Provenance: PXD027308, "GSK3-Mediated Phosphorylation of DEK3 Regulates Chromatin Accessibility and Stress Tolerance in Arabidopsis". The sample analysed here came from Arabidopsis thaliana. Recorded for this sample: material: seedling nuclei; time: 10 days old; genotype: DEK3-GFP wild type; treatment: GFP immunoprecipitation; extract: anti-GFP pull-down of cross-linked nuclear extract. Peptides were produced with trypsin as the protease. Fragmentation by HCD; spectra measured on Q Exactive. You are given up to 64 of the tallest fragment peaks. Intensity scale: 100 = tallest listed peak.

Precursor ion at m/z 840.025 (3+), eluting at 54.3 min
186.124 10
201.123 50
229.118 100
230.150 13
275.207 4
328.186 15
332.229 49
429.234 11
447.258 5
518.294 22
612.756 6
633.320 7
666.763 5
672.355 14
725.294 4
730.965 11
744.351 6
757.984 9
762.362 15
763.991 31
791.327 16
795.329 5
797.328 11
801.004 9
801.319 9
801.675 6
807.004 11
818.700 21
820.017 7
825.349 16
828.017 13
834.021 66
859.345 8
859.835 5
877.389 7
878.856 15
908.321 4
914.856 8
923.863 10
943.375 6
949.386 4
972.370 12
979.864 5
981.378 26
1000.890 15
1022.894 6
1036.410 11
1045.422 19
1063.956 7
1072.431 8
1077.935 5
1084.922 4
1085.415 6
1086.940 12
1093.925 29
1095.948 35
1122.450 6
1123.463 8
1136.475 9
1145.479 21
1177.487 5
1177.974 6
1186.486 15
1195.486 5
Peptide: VEVTKDEGQAEATNMDEDADGKK plus a calcium ion in place of two protons (+37.947 Da), site not determined, probability 90%
Observed mass: 2517.053 Da
Fragment assignments: internal GK 186.124 | a2 201.123 | b2 229.118 | internal TK 230.150 | y2 275.207 | b3 328.186 | y3 332.229 | b4 429.234 | y4 447.258 | y5 518.294 | b11^2+ 612.756 | y6 633.320 | b6 672.355 | y20^3+ 730.965 | y7-H2O 744.351 | y7 762.362 | y21^3+ 763.991 | y22^3+ 807.004 | precursor-H2O^3+ 834.021 | y16^2+ 859.345 | y8 877.389 | b16^2+ 878.856 | y17-H2O^2+ 914.856 | y17^2+ 923.863 | b17^2+ 943.375 | y18-H2O^2+ 972.370 | y18^2+ 981.378 | b18^2+ 1000.890 | b19^2+ 1036.410 | y19^2+ 1045.422 | b20-H2O^2+ 1084.922 | b20-NH3^2+ 1085.415 | y20-H2O^2+ 1086.940 | b20^2+ 1093.925 | y20^2+ 1095.948 | y21-H2O^2+ 1136.475 | y21^2+ 1145.479 | b22-H2O^2+ 1177.487 | b22-NH3^2+ 1177.974 | b22^2+ 1186.486